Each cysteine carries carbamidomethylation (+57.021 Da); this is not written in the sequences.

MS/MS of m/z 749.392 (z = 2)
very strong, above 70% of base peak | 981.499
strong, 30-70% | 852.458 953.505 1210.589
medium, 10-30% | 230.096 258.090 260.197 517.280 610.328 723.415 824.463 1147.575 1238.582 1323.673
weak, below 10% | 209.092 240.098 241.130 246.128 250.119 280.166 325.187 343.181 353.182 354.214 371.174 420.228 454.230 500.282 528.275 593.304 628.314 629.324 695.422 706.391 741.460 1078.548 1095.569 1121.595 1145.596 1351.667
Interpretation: (pyro)-QQITRLEEPCIK - 99%
Elemental formula: C64H108N18O21S | Share of listed intensity explained: 87% | Bond coverage: 10 of 11 | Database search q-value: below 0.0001 | Protein match: GTP-binding protein (LMXM_08_29_2200, E9ALK3) | Location: 411-422 | Organism: Leishmania mexicana | Order not fixed by the main ion series: Q1-Q2
Fragment ions:
mz,ion
230.096,internal PC-CO
240.098,b2
258.090,internal PC
260.197,y2
325.187,a3
353.182,b3
371.174,internal PCI
420.228,y3
454.230,b4
500.282,internal TRLE
517.280,y4
528.275,internal RLEE
593.304,b5-NH3
610.328,b5
628.314,y5-H2O
695.422,a6
706.391,b6-NH3
723.415,b6
824.463,a7
852.458,b7
953.505,a8
981.499,b8
1078.548,b9
1145.596,y9
1210.589,a10
1238.582,b10
1323.673,a11
1351.667,b11

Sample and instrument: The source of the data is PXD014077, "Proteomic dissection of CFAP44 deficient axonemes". Species sampled: Leishmania mexicana MHOM/GT/2001/U1103. The study asks how loss of the axonemal protein CFAP44 changes the protein composition of the Leishmania mexicana flagellar axoneme. Flagellar skeletons were purified from CFAP44 knockout promastigotes and the parental Cas9 T7 line and compared by label-free quantitative proteomics. Experimental condition: strain: MHOM/GT/2001/U1103 Cas9 T7; material: flagellar skeletons (axonemes) of promastigotes; genotype: parental (Cas9 T7); extract: detergent- and salt-insoluble flagellar skeleton fraction. Proteins were digested with trypsin. Fragmentation by HCD; spectra measured on Q Exactive.